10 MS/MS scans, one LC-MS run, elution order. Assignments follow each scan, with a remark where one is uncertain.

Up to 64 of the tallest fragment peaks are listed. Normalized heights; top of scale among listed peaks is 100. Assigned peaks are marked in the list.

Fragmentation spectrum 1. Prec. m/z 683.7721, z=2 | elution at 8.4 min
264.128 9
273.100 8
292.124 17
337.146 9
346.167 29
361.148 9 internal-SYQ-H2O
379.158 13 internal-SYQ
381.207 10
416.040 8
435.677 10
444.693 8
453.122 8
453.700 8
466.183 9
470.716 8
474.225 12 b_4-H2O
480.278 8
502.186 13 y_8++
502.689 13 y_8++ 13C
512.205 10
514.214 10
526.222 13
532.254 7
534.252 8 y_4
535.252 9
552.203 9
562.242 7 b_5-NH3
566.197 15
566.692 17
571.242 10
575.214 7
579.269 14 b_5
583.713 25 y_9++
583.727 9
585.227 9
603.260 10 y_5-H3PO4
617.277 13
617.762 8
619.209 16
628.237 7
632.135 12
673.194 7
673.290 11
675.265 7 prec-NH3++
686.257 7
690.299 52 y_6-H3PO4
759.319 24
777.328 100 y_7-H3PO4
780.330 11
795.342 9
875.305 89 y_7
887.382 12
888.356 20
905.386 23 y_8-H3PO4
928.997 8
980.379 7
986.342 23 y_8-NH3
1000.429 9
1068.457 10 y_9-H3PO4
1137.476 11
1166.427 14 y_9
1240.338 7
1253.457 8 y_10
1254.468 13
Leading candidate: ISYQSSS[Phospho]TEER (85%); else ISYQSS[Phospho]STEER (10%)

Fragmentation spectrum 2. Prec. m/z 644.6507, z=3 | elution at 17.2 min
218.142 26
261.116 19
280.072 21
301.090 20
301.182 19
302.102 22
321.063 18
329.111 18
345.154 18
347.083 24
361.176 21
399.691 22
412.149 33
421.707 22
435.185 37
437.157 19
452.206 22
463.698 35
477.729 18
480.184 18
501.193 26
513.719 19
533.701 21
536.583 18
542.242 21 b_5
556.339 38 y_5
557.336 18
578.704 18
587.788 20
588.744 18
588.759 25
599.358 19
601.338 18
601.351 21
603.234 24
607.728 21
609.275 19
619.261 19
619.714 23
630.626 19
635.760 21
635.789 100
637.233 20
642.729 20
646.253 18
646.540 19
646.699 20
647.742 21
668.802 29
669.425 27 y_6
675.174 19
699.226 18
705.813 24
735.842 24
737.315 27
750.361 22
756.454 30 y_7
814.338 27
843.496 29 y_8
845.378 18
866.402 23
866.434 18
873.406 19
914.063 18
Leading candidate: PVEESETGPYSSIPSKPK (75%)

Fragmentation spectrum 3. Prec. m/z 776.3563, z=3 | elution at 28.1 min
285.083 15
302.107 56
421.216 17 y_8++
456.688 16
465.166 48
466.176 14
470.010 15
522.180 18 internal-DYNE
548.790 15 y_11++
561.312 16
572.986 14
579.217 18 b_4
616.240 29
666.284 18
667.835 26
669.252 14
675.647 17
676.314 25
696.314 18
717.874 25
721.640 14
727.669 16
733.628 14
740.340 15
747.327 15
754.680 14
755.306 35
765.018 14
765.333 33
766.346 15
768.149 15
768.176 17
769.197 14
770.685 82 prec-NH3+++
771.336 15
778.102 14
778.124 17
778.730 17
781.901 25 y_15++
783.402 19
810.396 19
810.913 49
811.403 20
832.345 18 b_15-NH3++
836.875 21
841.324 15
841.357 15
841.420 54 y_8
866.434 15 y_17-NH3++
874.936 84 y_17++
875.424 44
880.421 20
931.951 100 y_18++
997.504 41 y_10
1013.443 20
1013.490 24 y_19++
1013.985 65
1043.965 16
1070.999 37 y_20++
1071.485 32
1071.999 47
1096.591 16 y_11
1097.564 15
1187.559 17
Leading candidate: WDYNEGEVTHVGVGHSGNITR (90%)

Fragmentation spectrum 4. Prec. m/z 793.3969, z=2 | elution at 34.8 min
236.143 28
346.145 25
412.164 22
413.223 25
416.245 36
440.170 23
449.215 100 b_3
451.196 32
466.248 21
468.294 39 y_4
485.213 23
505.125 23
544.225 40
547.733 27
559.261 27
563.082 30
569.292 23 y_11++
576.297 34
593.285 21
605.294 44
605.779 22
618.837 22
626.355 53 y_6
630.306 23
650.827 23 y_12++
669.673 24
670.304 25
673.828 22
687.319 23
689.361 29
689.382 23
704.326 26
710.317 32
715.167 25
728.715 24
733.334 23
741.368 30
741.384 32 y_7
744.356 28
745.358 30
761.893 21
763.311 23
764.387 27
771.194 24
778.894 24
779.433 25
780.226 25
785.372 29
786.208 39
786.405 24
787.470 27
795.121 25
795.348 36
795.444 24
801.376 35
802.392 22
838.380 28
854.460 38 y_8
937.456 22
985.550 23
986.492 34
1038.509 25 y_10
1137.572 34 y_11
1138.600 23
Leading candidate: VWYVSN[Ammonia-loss]IDGTHIAK (75%)

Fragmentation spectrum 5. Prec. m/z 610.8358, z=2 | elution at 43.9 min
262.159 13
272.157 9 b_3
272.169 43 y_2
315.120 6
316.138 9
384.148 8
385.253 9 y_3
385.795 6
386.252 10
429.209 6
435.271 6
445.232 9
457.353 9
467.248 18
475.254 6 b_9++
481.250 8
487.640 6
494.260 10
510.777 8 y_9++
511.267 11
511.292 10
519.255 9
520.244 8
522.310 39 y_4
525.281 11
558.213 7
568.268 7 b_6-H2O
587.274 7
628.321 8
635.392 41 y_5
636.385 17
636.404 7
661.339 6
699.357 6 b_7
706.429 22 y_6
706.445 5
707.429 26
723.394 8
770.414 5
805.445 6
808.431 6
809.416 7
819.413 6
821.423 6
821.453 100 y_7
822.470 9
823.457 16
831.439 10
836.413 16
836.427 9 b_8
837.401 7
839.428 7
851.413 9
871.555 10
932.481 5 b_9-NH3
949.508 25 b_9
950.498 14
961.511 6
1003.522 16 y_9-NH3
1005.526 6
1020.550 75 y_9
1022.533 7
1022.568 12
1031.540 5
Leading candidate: SIAQDALHIPR (99%)

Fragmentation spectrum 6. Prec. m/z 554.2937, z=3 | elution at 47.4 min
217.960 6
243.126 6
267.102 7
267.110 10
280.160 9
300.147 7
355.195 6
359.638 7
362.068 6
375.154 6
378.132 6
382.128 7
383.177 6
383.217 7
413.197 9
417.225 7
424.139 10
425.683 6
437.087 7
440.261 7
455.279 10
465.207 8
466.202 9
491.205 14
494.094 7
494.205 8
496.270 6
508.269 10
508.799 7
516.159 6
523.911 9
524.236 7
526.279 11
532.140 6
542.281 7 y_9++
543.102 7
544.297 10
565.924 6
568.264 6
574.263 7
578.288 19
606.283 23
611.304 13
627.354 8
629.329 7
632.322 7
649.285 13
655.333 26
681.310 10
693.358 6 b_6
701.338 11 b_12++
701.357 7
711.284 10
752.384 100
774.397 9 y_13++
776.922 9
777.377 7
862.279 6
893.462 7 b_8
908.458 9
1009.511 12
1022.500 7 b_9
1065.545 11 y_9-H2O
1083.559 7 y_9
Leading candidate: IDLVHDTVEHELIK (70%)

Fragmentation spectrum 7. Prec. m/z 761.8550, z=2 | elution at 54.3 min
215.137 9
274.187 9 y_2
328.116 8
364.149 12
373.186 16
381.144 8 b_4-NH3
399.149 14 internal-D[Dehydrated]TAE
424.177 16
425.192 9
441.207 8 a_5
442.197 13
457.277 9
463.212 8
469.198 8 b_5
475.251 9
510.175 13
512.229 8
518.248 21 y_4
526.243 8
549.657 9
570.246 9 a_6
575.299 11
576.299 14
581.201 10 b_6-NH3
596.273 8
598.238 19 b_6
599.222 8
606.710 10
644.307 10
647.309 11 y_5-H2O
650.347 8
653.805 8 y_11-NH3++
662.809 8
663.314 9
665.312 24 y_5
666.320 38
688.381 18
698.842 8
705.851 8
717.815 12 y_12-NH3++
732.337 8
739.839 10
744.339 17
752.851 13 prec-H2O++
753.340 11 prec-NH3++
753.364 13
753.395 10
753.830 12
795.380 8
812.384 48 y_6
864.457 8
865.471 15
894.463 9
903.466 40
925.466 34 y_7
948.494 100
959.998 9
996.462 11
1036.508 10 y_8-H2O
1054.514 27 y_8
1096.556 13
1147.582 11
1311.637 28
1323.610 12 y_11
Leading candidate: AQD[Dehydrated]TAELFFEDVR (45%); else AQDT[Dehydrated]AELFFEDVR (40%)

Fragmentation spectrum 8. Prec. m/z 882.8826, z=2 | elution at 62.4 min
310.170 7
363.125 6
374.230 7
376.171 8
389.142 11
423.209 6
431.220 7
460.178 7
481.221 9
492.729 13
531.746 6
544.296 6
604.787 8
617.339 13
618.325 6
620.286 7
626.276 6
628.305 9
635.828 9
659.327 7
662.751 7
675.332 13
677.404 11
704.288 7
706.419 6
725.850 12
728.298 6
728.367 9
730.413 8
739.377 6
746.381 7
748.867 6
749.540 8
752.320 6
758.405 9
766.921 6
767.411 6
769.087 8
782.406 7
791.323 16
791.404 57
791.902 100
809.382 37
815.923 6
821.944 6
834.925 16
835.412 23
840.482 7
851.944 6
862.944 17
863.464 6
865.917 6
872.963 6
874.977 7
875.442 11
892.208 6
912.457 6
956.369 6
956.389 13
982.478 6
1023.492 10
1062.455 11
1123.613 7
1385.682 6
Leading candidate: unidentified

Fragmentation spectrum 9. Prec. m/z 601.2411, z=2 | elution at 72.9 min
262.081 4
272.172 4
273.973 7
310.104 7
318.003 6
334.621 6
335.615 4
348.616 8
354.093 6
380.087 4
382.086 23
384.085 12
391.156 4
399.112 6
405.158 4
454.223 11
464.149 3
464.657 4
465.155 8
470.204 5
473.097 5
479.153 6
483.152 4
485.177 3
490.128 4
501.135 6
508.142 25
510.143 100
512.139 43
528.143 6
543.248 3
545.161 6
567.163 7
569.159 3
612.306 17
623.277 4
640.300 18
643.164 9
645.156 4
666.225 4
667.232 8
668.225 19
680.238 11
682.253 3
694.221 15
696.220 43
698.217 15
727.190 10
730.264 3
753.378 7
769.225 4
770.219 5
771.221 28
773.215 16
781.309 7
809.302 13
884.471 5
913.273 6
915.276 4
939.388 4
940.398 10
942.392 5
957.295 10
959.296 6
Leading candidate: unidentified

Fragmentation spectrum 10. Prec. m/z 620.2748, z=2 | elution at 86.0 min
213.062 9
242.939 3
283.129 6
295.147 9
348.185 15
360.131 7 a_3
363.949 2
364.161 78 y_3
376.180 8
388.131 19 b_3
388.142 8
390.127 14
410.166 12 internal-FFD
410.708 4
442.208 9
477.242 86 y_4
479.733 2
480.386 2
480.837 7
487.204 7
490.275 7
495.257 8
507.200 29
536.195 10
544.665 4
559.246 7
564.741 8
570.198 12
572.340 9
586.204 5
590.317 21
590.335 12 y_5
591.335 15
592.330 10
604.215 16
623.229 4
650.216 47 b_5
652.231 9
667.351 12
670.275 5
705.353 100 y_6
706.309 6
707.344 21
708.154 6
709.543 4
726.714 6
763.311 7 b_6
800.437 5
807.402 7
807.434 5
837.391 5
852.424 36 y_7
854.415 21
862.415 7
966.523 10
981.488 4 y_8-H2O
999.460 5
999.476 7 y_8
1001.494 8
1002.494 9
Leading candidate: C[Pyro-carbamidomethyl]PFFDILC[Carbamidomethyl]GK (75%)

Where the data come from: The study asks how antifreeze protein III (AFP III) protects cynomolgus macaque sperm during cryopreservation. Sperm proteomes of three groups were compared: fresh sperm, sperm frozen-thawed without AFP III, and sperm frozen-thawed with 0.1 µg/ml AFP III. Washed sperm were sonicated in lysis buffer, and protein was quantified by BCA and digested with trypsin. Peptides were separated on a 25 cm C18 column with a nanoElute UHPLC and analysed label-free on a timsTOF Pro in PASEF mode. Sample conditions: organism: Macaca fascicularis; material: sperm. The protease used was trypsin. The mass spectrometer was timsTOF Pro.